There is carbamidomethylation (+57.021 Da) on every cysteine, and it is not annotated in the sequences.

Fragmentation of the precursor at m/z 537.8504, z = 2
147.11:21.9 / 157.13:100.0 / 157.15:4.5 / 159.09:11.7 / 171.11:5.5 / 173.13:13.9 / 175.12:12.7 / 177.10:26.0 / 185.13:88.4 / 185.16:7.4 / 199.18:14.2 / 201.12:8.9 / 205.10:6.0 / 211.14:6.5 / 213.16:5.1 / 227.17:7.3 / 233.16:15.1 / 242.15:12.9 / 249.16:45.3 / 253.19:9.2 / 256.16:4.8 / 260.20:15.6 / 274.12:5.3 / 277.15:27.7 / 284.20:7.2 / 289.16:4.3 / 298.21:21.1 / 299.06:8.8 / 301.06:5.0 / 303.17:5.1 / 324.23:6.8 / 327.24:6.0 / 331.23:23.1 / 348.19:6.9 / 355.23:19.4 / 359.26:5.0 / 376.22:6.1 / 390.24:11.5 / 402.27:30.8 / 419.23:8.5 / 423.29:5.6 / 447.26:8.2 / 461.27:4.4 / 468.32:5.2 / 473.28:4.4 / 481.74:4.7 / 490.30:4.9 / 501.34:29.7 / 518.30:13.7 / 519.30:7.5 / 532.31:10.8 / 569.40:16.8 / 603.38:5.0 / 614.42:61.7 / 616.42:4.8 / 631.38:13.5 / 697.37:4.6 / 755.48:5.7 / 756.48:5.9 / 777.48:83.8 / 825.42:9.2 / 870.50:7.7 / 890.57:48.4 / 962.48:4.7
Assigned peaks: [(147.11, "y1"), (157.13, "a2"), (171.11, "internal VA"), (185.13, "b2"), (185.16, "internal LV-CO"), (199.18, "internal LL-CO"), (213.16, "internal LV"), (227.17, "internal LL"), (242.15, "internal VAA"), (249.16, "internal LY-CO"), (256.16, "internal AAL"), (260.20, "y2"), (277.15, "internal LY"), (284.20, "internal LVA"), (298.21, "b3"), (331.23, "y3"), (355.23, "internal LVAA"), (376.22, "internal YLV"), (402.27, "y4"), (447.26, "internal YLVA"), (461.27, "b4"), (501.34, "y5"), (614.42, "y6"), (777.48, "y7"), (890.57, "y8")]
Possible peptides:
1. ALLYLVAALK (near certain, 99%)
Modifications: none; Chemical formula: C53H91N11O12; Precursor error: +1.3 ppm; Explained intensity: 68%; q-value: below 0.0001; From protein: Fanconi anemia group G protein (FANCG, O15287); Position in protein: 265-274

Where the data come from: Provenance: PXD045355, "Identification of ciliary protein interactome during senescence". The specimen is from Homo sapiens. Recorded for this sample: strain: RPTEC/TERT1; material: renal proximal tubular epithelial cells; genotype: APEX2 only; extract: streptavidin enrichment of biotinylated proteins. Digestion protease: trypsin. Spectrometer: Q Exactive.